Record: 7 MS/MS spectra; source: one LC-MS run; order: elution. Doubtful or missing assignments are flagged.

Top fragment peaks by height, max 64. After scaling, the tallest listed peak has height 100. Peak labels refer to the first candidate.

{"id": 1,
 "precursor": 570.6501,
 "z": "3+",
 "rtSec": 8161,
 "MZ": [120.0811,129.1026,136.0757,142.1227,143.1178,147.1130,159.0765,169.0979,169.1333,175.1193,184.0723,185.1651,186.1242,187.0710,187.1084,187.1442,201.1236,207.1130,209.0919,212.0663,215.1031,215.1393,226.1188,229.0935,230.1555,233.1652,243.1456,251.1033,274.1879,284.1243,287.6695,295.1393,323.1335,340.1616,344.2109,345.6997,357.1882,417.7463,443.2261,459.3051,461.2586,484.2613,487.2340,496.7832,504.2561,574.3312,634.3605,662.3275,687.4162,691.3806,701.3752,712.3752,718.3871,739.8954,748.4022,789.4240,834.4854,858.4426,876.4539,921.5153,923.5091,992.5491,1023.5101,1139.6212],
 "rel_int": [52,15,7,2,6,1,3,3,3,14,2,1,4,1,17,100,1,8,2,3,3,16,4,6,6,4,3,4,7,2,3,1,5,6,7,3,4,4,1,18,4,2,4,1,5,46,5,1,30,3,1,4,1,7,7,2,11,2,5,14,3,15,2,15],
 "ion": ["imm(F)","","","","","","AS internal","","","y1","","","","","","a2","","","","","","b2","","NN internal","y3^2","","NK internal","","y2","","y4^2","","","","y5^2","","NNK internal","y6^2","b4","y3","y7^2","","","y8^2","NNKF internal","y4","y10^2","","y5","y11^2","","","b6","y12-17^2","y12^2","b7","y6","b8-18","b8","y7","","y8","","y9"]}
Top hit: TLNNKFASFIDK[Carbamidomethyl]VR
Posterior probability: 0.90
Other candidates: nothing close
Bonds covered: 12 of 13

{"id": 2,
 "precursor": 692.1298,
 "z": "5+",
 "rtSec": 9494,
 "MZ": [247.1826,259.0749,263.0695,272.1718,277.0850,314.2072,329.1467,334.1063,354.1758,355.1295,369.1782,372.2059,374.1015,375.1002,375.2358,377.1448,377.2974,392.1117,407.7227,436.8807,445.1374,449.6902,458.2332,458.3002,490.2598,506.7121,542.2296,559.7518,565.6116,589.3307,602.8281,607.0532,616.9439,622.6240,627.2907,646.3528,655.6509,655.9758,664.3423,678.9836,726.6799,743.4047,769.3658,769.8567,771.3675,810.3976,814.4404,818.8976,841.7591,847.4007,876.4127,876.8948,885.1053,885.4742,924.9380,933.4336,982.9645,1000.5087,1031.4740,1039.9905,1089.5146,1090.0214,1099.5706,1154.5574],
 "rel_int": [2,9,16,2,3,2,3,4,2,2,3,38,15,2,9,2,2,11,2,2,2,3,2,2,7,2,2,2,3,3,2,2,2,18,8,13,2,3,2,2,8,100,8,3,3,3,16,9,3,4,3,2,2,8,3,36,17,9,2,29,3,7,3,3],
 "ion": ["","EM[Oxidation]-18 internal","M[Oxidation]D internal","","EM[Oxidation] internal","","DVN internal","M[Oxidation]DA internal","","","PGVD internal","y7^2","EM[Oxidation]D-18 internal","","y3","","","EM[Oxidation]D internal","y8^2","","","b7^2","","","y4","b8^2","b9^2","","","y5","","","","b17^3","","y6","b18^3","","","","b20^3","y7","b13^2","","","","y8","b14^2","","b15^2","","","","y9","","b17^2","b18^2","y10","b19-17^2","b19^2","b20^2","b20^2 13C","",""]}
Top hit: KNHEEEMNALRGQVGGDVNVEM[Oxidation]DAAPGVDLSR via the M+3 peak
Posterior probability: 0.98
Other candidates: nothing close
Bonds covered: 18 of 31

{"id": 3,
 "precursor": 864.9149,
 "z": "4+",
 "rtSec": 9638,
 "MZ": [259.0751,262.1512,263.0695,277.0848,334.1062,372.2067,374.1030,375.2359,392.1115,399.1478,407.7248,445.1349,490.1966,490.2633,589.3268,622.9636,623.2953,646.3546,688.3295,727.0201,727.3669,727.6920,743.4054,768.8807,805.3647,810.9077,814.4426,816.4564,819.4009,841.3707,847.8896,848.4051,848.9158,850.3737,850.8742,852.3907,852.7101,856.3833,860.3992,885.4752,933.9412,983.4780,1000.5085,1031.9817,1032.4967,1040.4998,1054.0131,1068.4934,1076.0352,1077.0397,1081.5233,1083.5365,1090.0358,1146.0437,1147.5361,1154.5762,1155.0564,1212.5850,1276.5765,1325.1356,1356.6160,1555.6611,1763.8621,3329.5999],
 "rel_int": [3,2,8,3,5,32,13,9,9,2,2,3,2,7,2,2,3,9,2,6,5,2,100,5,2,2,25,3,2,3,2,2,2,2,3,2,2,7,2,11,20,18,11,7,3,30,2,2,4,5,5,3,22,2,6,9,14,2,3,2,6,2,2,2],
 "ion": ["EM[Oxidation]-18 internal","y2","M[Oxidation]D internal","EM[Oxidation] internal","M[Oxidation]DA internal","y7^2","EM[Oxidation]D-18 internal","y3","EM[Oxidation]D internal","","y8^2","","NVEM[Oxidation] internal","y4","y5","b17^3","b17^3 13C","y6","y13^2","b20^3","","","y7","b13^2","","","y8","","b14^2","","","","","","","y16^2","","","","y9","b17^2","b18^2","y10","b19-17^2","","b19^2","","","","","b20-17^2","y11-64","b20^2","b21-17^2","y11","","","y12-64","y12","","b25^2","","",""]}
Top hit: KNHEEEMLALRGQTGGDVNVEM[Oxidation]DAAPGVDLSR via the M+2 peak
Posterior probability: 0.99
Other candidates: nothing close
Bonds covered: 17 of 31

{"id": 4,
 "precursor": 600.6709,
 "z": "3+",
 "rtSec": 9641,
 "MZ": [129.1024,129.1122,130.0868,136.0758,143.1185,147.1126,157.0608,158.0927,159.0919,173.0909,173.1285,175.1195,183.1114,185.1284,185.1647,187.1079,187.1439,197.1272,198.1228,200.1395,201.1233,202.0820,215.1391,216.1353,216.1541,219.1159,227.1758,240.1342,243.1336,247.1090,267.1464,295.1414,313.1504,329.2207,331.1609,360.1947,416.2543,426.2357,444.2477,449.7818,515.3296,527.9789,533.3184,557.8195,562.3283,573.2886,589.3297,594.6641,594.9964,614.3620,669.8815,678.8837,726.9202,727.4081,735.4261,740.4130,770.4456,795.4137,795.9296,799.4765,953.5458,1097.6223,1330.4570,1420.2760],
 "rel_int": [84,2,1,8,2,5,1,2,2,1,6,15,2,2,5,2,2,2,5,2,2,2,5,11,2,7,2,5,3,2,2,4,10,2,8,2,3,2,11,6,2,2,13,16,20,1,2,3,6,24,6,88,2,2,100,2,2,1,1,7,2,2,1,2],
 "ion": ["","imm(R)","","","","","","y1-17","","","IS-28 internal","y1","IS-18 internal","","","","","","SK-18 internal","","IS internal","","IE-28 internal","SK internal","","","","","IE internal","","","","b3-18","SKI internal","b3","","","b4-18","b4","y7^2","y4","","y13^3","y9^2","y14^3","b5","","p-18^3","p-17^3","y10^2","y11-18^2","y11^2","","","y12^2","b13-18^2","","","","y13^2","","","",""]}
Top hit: N[Deamidated]SKIEISELNRVIQR
Posterior probability: 0.98
Other candidates: nothing close
Bonds covered: 9 of 14

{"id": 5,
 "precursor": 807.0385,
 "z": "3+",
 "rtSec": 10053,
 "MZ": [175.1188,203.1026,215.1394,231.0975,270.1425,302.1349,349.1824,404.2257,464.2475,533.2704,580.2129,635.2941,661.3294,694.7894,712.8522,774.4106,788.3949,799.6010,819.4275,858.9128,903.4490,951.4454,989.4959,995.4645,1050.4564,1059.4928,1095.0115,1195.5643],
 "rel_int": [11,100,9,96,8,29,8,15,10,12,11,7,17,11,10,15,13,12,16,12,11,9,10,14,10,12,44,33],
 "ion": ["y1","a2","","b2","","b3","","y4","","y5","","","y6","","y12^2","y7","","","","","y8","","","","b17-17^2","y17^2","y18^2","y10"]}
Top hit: TEAESWYQTKYEELQQ[Deamidated]TAGR
Posterior probability: 0.95
Other candidates: nothing close
Bonds covered: 10 of 19

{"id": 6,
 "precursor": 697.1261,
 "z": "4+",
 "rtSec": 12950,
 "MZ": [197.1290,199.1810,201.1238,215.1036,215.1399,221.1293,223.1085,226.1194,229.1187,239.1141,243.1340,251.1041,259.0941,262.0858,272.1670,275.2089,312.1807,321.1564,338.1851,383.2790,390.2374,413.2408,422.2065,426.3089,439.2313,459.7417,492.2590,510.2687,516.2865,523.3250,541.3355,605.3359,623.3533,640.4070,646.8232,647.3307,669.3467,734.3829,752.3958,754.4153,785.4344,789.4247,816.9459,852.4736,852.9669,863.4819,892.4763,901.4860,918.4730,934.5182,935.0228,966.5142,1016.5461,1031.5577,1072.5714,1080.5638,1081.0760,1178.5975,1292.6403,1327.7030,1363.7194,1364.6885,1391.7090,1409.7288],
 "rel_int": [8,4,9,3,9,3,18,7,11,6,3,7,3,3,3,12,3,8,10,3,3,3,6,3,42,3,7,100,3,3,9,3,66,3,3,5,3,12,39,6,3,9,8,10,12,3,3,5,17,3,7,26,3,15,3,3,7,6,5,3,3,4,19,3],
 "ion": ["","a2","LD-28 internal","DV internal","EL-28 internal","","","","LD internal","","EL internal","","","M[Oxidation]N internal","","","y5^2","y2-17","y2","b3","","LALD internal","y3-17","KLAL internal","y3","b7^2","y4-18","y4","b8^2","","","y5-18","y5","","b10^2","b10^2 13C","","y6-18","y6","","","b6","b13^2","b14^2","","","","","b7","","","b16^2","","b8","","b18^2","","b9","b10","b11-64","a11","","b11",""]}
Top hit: LLRDYQELM[Oxidation]NVKLALDVEIATYR via the M+3 peak
Posterior probability: 0.99
Other candidates: nothing close
Bonds covered: 15 of 22

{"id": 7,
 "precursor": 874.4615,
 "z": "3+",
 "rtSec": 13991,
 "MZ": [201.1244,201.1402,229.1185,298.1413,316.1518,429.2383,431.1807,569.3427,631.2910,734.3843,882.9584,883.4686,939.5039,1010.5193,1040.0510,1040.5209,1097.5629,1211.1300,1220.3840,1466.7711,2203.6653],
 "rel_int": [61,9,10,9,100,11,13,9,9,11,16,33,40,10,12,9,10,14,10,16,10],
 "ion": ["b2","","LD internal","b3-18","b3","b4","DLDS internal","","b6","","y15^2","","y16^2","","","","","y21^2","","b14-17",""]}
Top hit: SLDLDSIIAEVKAQYEDIAQK[Carbamidomethyl]SK
Posterior probability: 0.15
Other candidates: SLDLDSIIAEVK[Carbamidomethyl]AQYEDIAQKSK (prob. 0.15)
Too few site-determining ions to place the modification firmly.

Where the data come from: Organism of origin: Escherichia coli. Recorded for this sample: material: seawater plankton. The protease here was trypsin. Analysis was carried out on Q Exactive.